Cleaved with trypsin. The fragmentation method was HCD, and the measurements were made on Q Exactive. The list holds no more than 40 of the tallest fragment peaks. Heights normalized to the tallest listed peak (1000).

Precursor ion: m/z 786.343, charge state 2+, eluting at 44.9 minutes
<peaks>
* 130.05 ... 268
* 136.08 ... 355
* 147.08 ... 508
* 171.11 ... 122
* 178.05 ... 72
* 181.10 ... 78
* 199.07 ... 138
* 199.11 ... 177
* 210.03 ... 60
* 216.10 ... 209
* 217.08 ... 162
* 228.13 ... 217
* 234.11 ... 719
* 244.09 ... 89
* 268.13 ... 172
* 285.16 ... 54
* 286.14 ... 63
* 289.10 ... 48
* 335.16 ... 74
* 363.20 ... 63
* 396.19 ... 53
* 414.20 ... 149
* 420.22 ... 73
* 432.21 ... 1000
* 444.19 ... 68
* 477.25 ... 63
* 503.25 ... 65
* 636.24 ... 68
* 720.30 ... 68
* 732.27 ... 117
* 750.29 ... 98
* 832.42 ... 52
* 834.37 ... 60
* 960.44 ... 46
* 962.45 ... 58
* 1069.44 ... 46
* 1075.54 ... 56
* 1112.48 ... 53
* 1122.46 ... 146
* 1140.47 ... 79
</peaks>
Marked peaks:
147.08: y(1)
234.11: y(2)
335.16: y(3)
432.21: y(4)
503.25: y(5)
720.30: y(7)
228.13: b(3)
1069.44: b(11)
1140.47: b(12)
130.05: y(1)-NH3
216.10: y(2)-H2O
217.08: y(2)-NH3
414.20: y(4)-H2O
1122.46: b(12)-H2O
1112.48: a(12)
171.11: internal GL
181.10: internal PT-H2O
199.11: internal PT
268.13: internal PTS-H2O
286.14: internal PTS
289.10: internal C[Carbamidomethyl]GA
636.24: internal PSYC[Carbamidomethyl]GA
136.08: imm. Y
Best hit: GGLYGGPSYC[Carbamidomethyl]GAPTSQ [highly likely]
Mods: carbamidomethylation on C10
Formula: C67H98N18O24S
Calculated monoisotopic mass: 1570.6722 Da
Share of listed intensity explained: 80%
Cleavages seen: 7 of 15
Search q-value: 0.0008
Neutral mass: 1570.671 Da
Termini: one end was not made by the enzyme